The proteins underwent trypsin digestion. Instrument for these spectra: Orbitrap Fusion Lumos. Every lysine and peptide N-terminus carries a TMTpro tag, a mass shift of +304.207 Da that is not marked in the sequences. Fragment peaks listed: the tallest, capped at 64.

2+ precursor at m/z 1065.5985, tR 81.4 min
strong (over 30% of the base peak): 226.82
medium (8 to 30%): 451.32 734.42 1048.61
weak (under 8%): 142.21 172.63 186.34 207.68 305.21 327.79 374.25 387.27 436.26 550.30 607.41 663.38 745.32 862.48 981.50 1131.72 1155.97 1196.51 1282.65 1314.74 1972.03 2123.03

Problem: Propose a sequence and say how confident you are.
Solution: MNIAGASFANIEGVK [very strong]

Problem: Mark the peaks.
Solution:
cleaved tag	305.21
b1	436.26
y1	451.32
b2	550.30
y3	607.41
b3	663.38
b4	734.42
b6	862.48

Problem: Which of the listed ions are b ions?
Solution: b1, b2, b3, b4 and b6.

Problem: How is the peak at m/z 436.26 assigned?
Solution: The ion at m/z 436.26 is b1, corresponding to the first residue (M), charge 1+.